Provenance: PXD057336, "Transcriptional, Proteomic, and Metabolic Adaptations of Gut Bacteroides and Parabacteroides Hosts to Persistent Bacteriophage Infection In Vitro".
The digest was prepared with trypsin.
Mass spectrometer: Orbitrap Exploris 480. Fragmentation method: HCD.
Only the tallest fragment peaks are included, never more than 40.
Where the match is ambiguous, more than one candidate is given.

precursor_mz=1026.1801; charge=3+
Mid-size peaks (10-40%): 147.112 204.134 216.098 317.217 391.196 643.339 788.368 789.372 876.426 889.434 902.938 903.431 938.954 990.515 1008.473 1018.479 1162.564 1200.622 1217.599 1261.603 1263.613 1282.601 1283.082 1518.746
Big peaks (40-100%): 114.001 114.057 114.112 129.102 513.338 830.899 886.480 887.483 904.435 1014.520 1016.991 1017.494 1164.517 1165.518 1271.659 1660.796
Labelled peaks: 129.102 y1-H2O, 147.112 y1, 204.134 y2, 216.098 b2, 317.217 y3, 513.338 y5, 643.339 b6, 789.372 b14(2+), 903.431 b16(2+), 938.954 b17(2+), 1014.520 y10, 1200.622 y12, 1217.599 y23(2+), 1271.659 y13, 1282.601 b24(2+)
First choice: SQAEKVGDNYDKIEQ(deam)VASVSANNDPVIGK 60%; or SQAEKVGDNYDKIEQVASVSANNDPVIGK at M+1 15%; or SQAEKVGDN(deam)YDKIEQVASVSANNDPVIGK 10%